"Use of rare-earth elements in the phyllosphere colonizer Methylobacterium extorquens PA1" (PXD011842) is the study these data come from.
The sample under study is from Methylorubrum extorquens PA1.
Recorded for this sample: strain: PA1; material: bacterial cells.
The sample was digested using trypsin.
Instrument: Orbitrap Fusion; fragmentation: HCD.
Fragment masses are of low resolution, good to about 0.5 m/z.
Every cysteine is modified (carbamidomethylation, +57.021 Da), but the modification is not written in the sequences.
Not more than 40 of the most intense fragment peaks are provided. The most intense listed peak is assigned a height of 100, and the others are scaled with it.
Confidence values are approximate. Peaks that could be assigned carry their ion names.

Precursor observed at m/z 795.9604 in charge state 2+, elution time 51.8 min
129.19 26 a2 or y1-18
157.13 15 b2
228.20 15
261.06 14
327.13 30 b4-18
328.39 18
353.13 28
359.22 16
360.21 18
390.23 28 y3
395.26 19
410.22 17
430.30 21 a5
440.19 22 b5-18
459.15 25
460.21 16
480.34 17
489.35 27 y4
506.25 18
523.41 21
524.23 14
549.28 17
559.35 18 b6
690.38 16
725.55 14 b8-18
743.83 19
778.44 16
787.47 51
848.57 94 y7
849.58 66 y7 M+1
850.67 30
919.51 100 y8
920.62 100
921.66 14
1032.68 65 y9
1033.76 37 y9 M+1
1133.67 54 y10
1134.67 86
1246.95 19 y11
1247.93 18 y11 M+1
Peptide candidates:
1) VGSTLTIAPYVVKDK, probability 99%
PTMs: none; Chemical formula: C73H123N17O22; Monoisotopic mass: 1589.9029 Da; Error: +2.1 ppm; Cleavages seen: 8 of 14; Measured neutral mass: 1589.906 Da; Order taken from the database: V1-G2, S3-T4, P9-V11, K13-K15